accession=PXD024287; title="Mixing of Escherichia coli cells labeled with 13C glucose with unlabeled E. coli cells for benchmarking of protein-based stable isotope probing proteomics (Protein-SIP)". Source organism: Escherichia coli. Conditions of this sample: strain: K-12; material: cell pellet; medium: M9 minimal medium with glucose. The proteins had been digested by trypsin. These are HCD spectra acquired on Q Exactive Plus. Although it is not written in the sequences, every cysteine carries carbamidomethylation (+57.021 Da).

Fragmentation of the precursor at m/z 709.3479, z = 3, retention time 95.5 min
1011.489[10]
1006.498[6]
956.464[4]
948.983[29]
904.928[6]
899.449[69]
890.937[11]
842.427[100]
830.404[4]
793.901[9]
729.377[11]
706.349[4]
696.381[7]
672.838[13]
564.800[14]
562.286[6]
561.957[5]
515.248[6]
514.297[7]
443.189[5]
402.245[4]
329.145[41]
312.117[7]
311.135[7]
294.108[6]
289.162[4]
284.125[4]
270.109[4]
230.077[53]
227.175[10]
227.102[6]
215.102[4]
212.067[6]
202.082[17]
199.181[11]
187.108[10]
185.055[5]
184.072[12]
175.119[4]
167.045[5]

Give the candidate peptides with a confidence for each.
NDVNPEITDRFEFFIGGR (confidence 99%)

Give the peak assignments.
y14 2+ at 842.427, y15 2+ at 899.449, b2 at 230.077, b3 at 329.145, y16 2+ at 948.983, a2 at 202.082, y9 2+ at 564.800, y11 2+ at 672.838, y12 2+ at 729.377, y15-NH3 2+ at 890.937, internal-DV-CO at 187.108, y13 2+ at 793.901, b3-H2O at 311.135, y6 at 696.381, b3-NH3 at 312.117, b2-H2O at 212.067, y17 2+ at 1006.498, internal-PE at 227.102, b4 at 443.189, y4 at 402.245, y1 at 175.119, y3 at 289.162, internal-DV at 215.102

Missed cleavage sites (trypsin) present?
missed=1; after R10.

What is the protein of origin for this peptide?
Lysine--tRNA ligase (lysS, Q8XD57), residues 404 to 421 (not unique: other genes encoding it, 1).

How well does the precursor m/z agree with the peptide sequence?
theoretical_mz=709.3482; error=-0.5 ppm.

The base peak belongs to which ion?
That peak, m/z 842.427, is y14 2+: the last 14 residues (PEITDRFEFFIGGR), charge 2+.